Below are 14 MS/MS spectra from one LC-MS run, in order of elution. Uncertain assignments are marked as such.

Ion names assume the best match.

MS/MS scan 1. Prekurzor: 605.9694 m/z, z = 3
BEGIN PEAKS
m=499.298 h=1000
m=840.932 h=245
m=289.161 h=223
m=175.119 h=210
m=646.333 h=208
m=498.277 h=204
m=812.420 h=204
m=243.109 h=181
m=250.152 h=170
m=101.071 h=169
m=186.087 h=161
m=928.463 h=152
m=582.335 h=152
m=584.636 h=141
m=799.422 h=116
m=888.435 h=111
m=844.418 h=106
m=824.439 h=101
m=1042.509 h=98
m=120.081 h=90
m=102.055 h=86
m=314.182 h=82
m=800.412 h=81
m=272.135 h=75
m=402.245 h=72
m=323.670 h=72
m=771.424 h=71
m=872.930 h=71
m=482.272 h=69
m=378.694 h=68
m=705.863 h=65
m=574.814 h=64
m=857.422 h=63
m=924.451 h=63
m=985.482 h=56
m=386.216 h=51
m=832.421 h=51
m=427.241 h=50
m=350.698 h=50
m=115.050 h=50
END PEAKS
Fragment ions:
m/z 175.119: y1 +R
m/z 289.161: y2 +N
m/z 402.245: y3 +L
m/z 499.298: y4 +P
m/z 250.152: y4²⁺
m/z 646.333: y5 +M(+15.99)
m/z 323.670: y5²⁺
m/z 888.435: y8 +GGQ
m/z 844.418: y16²⁺
m/z 872.930: y17²⁺ +G
m/z 186.087: b3 +AGG
m/z 243.109: b4 +G
m/z 498.277: b6 +VR
m/z 799.422: b9 +PGF
m/z 928.463: b10 +E
m/z 985.482: b11 +G
m/z 1042.509: b12 +G
m/z 272.135: y2-NH3
m/z 482.272: y4-NH3
m/z 582.335: y5-CH4SO
m/z 824.439: y8-CH4SO
m/z 812.420: y16-CH4SO²⁺
m/z 840.932: y17-CH4SO²⁺
m/z 101.071: a2
m/z 771.424: a9
m/z 584.636: precursor-CH4SO³⁺
m/z 115.050: int. GG
m/z 102.055: E immonium
m/z 120.081: F immonium
Likeliest peptide: AGGGVRPGFEGGQM(+15.99)PLNR
Assignment confidence: 99%
Precursor error: +1.0 ppm

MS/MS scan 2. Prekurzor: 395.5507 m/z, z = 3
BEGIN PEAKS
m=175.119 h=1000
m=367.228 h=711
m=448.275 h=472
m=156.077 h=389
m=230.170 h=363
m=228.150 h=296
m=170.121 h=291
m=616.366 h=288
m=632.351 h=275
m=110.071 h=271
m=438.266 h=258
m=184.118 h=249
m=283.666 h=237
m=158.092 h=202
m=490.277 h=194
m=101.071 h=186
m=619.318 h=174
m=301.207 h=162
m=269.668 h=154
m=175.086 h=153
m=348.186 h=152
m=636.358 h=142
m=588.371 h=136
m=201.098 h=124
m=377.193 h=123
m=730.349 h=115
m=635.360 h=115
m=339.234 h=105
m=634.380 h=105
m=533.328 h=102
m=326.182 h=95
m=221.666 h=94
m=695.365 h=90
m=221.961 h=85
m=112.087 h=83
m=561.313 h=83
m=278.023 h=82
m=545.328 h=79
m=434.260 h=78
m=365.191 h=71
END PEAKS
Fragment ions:
m/z 175.119: y1 +R
m/z 377.193: y2 +W(+15.99)
m/z 490.277: y3 +L
m/z 619.318: y4 +E
m/z 367.228: b1 +(+229.16)-H
m/z 184.118: b1²⁺
m/z 438.266: b2 +A
m/z 283.666: b3²⁺ +Q
m/z 695.365: b4 +E
m/z 348.186: b4²⁺
m/z 158.092: y1-NH3
m/z 730.349: y5-NH3
m/z 365.191: y5-H2O²⁺
m/z 339.234: a1
m/z 101.071: Q immonium
m/z 110.071: H immonium
m/z 112.087: R-NH3 immonium
m/z 230.170: intact tag
Likeliest peptide: (+229.16)-HAQELW(+15.99)R
Assignment confidence: 90%
Precursor error: +0.1 ppm

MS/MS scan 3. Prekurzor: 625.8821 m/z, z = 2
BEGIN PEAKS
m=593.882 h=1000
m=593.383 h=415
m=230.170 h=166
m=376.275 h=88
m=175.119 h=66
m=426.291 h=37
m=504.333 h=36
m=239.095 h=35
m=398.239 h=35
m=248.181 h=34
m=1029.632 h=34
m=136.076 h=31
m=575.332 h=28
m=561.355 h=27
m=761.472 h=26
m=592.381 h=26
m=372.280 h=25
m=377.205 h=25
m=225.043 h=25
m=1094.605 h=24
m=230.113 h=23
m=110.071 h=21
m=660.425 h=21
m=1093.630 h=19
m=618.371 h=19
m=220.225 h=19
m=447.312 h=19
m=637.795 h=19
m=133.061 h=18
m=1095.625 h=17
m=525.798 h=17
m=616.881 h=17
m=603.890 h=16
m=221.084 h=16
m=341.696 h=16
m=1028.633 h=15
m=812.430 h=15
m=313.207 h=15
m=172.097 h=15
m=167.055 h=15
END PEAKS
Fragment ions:
m/z 376.275: y1 +K(+229.16)
m/z 504.333: y2 +Q
m/z 561.355: y3 +G
m/z 660.425: y4 +V
m/z 761.472: y5 +T
m/z 377.205: b1 +(+229.16)-M(+15.99)
m/z 426.291: b2-CH4SO
m/z 593.882: precursor-CH4SO²⁺
m/z 230.170: intact tag
Likeliest peptide: (+229.16)-M(+15.99)ITVGQK(+229.16)
Assignment confidence: 90%
Precursor error: +2.1 ppm
Peptide ends: one end was not made by the enzyme

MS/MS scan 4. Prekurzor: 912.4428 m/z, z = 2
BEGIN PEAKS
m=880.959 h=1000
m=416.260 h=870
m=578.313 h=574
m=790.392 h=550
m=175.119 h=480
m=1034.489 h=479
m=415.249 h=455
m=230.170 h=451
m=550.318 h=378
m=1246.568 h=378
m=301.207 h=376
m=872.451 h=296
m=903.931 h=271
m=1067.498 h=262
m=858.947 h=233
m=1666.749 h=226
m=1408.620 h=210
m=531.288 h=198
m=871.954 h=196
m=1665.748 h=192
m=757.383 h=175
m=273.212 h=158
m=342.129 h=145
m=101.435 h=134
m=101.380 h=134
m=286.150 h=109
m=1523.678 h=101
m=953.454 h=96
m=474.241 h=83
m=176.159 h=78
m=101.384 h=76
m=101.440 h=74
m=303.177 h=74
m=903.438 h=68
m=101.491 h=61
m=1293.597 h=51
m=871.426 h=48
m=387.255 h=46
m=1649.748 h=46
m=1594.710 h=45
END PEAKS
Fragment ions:
m/z 175.119: y1 +R
m/z 303.177: y2 +Q
m/z 416.260: y3 +I
m/z 531.288: y4 +D
m/z 757.383: y6 +PE
m/z 871.426: y7 +N
m/z 1034.489: y8 +Y
m/z 1246.568: y10 +PD
m/z 1523.678: y12 +NY
m/z 301.207: b1 +(+229.16)-A
m/z 415.249: b2 +N
m/z 578.313: b3 +Y
m/z 790.392: b5 +PD
m/z 953.454: b6 +Y
m/z 1067.498: b7 +N
m/z 1293.597: b9 +PE
m/z 1408.620: b10 +D
m/z 1649.748: b12 +IQ
m/z 286.150: y2-NH3
m/z 273.212: a1
m/z 387.255: a2
m/z 550.318: a3
m/z 903.438: precursor-H2O²⁺
m/z 903.931: precursor-NH3²⁺
m/z 342.129: int. PED
m/z 230.170: intact tag
Likeliest peptide: (+229.16)-ANYPDYNPEDIQR
Assignment confidence: 99%
Precursor error: +1.2 ppm
Peptide ends: one end was not made by the enzyme

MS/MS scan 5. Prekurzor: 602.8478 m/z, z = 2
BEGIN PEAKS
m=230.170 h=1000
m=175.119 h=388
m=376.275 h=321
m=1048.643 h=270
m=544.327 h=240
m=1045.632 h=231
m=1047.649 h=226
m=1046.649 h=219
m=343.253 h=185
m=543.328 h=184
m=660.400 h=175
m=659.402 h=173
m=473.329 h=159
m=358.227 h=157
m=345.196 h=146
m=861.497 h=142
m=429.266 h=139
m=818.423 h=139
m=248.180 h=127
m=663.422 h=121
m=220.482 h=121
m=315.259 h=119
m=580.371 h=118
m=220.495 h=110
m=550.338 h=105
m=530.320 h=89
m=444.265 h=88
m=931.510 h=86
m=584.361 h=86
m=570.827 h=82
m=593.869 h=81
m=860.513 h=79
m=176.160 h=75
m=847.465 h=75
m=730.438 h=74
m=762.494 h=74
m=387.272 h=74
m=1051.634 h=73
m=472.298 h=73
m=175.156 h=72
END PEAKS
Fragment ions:
m/z 175.119: y1 +R
m/z 387.272: y3 +LV
m/z 847.465: y7
m/z 358.227: b1 +(+229.16)-Q
m/z 429.266: b2 +A
m/z 818.423: b5 +PYE
m/z 931.510: b6 +L
m/z 230.170: intact tag
Likeliest peptide: (+229.16)-QAPYELVR
Assignment confidence: 98%
Precursor error: -0.3 ppm
Peptide ends: one end was not made by the enzyme

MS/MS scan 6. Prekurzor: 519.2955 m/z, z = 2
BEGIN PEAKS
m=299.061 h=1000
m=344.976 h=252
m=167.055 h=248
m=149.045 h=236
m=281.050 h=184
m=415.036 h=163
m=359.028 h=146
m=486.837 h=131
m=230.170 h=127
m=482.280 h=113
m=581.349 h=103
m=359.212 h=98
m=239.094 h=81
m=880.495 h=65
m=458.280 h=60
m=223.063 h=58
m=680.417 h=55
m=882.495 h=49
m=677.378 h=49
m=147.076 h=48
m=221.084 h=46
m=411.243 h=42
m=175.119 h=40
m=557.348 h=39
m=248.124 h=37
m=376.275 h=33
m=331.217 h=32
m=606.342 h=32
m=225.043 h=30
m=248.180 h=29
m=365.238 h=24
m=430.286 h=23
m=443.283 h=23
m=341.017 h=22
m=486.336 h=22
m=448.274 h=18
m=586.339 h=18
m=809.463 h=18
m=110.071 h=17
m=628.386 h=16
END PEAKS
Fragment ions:
m/z 147.076: y1 +Q
m/z 248.124: y2 +T
m/z 443.283: b2 +(+229.16)-NV
m/z 606.342: b3 +Y
m/z 677.378: b4 +A
m/z 230.170: intact tag
Likeliest peptide: (+229.16)-NVYAITQ
Assignment confidence: 70%

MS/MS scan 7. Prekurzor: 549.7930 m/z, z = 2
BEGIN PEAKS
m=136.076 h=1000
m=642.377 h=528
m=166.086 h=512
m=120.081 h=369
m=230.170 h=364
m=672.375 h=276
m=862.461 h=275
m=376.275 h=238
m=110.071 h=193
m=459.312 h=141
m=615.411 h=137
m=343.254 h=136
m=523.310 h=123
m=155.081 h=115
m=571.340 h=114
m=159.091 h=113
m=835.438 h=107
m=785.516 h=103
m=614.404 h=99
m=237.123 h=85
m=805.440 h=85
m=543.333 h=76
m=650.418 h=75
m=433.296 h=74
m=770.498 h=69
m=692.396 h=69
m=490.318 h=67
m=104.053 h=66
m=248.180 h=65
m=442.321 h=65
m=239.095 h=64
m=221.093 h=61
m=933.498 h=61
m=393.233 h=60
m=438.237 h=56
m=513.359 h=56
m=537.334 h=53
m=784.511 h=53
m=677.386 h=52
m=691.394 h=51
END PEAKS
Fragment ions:
m/z 166.086: y1 +F
m/z 237.123: y2 +A
m/z 571.340: b4
m/z 642.377: b5 +A
m/z 805.440: b6 +Y
m/z 862.461: b7 +G
m/z 933.498: b8 +A
m/z 221.093: int. YG
m/z 120.081: F immonium
m/z 136.076: Y immonium
m/z 230.170: intact tag
Likeliest peptide: (+229.16)-VQGGAYGAF
Assignment confidence: 98%
Precursor error: +0.5 ppm
Peptide ends: one end was not made by the enzyme

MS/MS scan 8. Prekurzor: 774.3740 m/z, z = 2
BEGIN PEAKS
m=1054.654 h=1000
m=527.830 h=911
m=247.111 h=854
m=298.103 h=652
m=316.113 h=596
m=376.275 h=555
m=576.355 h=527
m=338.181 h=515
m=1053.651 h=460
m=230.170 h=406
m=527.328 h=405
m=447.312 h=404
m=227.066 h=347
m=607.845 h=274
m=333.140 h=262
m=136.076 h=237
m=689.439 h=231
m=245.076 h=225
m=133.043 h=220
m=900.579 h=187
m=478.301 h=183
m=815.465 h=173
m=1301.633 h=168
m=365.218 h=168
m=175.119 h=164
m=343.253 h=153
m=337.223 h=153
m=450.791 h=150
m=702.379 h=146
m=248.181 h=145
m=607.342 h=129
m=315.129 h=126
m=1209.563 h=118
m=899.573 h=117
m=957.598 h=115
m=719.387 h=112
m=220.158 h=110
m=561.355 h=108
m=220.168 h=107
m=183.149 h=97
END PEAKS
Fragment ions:
m/z 247.111: y2 +PM
m/z 702.379: b4
m/z 815.465: b5 +I
m/z 1301.633: b10
m/z 133.043: C(cam) immonium
m/z 230.170: intact tag
Likeliest peptide: (+229.16)-AC(+57.02)QLIADNADPM
Assignment confidence: 40%
Runners-up: (+229.16)-IFAMESGEDYR via the M+1 peak, 10%
Different peptides fit this precursor.

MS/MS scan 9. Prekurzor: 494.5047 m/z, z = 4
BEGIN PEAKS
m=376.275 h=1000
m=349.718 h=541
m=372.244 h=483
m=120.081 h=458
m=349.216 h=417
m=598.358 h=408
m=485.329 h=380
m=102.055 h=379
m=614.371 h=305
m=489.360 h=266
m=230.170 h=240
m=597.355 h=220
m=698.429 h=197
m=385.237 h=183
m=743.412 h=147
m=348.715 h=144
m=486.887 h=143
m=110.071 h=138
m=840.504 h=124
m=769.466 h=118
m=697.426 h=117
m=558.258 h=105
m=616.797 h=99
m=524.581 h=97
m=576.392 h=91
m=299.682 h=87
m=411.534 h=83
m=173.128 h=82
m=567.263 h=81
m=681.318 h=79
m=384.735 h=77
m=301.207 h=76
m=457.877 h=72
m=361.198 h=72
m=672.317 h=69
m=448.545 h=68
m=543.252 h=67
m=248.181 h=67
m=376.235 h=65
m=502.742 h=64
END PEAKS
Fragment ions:
m/z 376.275: y1 +K(+229.16)
m/z 489.360: y2 +L
m/z 576.392: y3 +S
m/z 502.742: y7²⁺
m/z 567.263: y8²⁺ +E
m/z 616.797: y9²⁺ +V
m/z 681.318: y10²⁺ +E
m/z 301.207: b1 +(+229.16)-A
m/z 372.244: b2 +A
m/z 485.329: b3 +L
m/z 614.371: b4 +E
m/z 743.412: b5 +E
m/z 558.258: y8-H2O²⁺
m/z 672.317: y10-H2O²⁺
m/z 102.055: E immonium
m/z 230.170: intact tag
Likeliest peptide: (+229.16)-AALEEVESESSSLK(+229.16) plus a calcium ion in place of two protons (+37.947 Da), site not determined
Assignment confidence: 90%

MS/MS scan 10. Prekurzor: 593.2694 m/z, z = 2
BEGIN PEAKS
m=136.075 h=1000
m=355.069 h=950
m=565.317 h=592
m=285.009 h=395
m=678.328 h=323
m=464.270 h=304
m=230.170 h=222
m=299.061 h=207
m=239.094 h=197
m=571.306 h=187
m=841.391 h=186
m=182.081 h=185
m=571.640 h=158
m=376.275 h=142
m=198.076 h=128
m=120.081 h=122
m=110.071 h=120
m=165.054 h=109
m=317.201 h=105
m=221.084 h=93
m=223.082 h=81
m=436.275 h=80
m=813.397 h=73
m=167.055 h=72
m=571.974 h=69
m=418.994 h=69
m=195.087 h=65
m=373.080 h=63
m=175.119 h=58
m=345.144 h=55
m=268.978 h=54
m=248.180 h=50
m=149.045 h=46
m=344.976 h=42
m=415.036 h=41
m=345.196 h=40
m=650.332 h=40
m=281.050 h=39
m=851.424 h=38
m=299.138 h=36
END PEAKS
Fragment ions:
m/z 182.081: y1 +Y
m/z 345.144: y2 +Y
m/z 345.196: b1 +(+229.16)-D
m/z 678.328: b4 +FGE
m/z 841.391: b5 +Y
m/z 317.201: a1
m/z 464.270: a2
m/z 650.332: a4
m/z 813.397: a5
m/z 120.081: F immonium
m/z 136.075: Y immonium
m/z 230.170: intact tag
Likeliest peptide: (+229.16)-DFGEYYY
Assignment confidence: 45%

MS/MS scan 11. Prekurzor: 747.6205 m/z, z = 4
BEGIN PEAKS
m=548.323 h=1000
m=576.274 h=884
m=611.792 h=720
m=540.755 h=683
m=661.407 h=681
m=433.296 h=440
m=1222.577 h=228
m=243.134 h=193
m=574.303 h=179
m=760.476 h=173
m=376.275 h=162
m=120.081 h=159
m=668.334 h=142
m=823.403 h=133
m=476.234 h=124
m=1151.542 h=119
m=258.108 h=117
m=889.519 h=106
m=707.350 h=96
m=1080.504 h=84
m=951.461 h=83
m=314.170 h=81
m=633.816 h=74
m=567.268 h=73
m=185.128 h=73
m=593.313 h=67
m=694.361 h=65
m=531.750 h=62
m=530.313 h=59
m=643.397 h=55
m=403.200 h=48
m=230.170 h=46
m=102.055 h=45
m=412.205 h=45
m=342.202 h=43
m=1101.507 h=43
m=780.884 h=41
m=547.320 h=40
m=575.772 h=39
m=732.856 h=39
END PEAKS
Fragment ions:
m/z 1101.507: y9
m/z 574.303: b3 +(+229.16)-TQD
m/z 633.816: b10²⁺
m/z 707.350: b11²⁺ +F
m/z 780.884: b12²⁺ +F
m/z 1151.542: b19²⁺
m/z 120.081: F immonium
m/z 230.170: intact tag
Likeliest peptide: (+229.16)-TQDPHSATAQFFINVADNN(+0.98)FLNHR
Assignment confidence: 25%
Runners-up: (+229.16)-TQDPHSATAQFFINVADN(+0.98)NFLNHR, 25%
Same sequence; the site is what is uncertain.

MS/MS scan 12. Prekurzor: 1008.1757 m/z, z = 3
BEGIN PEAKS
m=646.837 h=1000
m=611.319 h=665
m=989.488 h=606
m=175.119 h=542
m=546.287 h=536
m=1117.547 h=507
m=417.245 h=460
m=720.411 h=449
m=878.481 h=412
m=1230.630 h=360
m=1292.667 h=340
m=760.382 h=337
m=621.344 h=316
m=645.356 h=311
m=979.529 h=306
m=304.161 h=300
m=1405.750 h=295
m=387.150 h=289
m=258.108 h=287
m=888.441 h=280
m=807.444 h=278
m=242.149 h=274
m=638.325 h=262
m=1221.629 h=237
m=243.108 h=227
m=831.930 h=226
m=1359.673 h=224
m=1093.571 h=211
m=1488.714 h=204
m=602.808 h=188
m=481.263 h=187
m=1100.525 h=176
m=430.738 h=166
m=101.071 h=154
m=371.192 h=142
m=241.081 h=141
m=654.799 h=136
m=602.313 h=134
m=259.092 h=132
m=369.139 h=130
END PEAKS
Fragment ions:
m/z 175.119: y1 +R
m/z 304.161: y2 +E
m/z 417.245: y3 +L
m/z 546.287: y4 +E
m/z 645.356: y5 +V
m/z 760.382: y6 +D
m/z 888.441: y7 +Q
m/z 989.488: y8 +T
m/z 1117.547: y9 +Q
m/z 1230.630: y10 +I
m/z 1359.673: y11 +E
m/z 1488.714: y12 +E
m/z 621.344: b3 +(+229.16)-YLD
m/z 720.411: b4 +V
m/z 807.444: b5 +S
m/z 878.481: b6 +A
m/z 979.529: b7 +T
m/z 1093.571: b8 +N
m/z 1221.629: b9 +Q
m/z 1292.667: b10 +A
m/z 1405.750: b11 +L
m/z 1100.525: y9-NH3
m/z 241.081: int. EE-H2O
m/z 242.149: int. LQ
m/z 243.108: int. NQ
m/z 258.108: int. QE
m/z 259.092: int. EE
m/z 369.139: int. QEE-H2O
m/z 371.192: int. LQE
m/z 387.150: int. QEE
m/z 101.071: Q immonium
Likeliest peptide: (+229.16)-YLDVSATNQALQEEIQTQDVELER via the M+1 peak
Assignment confidence: 60%
Runners-up: (+229.16)-YLDVSATNQALQ(+0.98)EEIQTQDVELER, 30%
The 1 Da shift has two readings: isotope or deamidation.

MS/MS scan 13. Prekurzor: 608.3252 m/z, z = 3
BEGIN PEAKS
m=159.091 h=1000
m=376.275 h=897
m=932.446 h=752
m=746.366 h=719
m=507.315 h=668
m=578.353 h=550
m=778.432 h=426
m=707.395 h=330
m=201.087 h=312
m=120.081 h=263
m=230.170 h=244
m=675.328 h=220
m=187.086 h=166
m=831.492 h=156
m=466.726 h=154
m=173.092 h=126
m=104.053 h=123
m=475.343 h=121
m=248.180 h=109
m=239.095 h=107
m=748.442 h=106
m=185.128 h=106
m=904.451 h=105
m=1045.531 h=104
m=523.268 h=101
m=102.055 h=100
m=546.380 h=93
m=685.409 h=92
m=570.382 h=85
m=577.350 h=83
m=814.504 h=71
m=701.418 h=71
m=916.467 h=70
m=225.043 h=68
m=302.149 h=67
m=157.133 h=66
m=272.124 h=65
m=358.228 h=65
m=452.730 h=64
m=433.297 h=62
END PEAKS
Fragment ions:
m/z 376.275: y1 +K(+229.16)
m/z 507.315: y2 +M
m/z 578.353: y3 +A
m/z 707.395: y4 +E
m/z 778.432: y5 +A
m/z 358.228: b1 +(+229.16)-Q
m/z 675.328: b3 +W(+15.99)D
m/z 746.366: b4 +A
m/z 932.446: b5 +W
m/z 1045.531: b6 +I
m/z 904.451: a5
m/z 157.133: int. IA-CO
m/z 173.092: int. AE-CO
m/z 185.128: int. IA
m/z 201.087: int. AE
m/z 272.124: int. AEA
m/z 102.055: E immonium
m/z 104.053: M immonium
m/z 159.091: W immonium
m/z 230.170: intact tag
Likeliest peptide: (+229.16)-QW(+15.99)DAWIAEAMK(+229.16)
Assignment confidence: 75%

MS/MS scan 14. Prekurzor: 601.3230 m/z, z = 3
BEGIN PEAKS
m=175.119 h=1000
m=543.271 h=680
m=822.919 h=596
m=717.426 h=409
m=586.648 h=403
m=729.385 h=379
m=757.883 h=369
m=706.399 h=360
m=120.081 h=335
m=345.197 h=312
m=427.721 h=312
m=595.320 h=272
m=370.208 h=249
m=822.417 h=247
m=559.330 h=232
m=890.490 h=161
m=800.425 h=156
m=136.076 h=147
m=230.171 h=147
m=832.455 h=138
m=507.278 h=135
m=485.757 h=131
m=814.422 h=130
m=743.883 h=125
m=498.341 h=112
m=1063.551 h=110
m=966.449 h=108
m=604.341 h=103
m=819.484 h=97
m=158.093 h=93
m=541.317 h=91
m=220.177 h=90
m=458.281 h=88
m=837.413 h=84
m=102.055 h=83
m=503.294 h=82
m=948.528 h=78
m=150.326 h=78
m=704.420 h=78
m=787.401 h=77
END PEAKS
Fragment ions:
m/z 175.119: y1 +R
m/z 503.294: y4 +SQI
m/z 604.341: y5 +T
m/z 717.426: y6 +L
m/z 427.721: y7²⁺ +D(+21.98)
m/z 729.385: y12²⁺
m/z 345.197: b1 +(+229.16)-D
m/z 458.281: b2 +L
m/z 559.330: b3 +T
m/z 706.399: b4 +F
m/z 819.484: b5 +I
m/z 948.528: b6 +E
m/z 158.093: y1-NH3
m/z 837.413: y7-NH3
m/z 966.449: y8-NH3
m/z 541.317: b3-H2O
m/z 595.320: precursor-H2O³⁺
m/z 102.055: E immonium
m/z 120.081: F immonium
m/z 230.171: intact tag
Likeliest peptide: (+229.16)-DLTFIEDLTSQIR with a sodium ion in place of a proton (+21.982 Da) (unlocalised)
Assignment confidence: 90%

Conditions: Sample: Oceanidesulfovibrio marinus. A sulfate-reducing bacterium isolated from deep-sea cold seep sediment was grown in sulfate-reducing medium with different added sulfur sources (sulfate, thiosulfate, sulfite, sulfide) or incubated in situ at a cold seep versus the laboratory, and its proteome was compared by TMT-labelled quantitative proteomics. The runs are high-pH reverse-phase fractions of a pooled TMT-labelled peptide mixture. Sample details: run type: fraction series; strain: CS1; material: cells. Digested with trypsin. Mass spectrometer Q Exactive Plus, fragmentation HCD.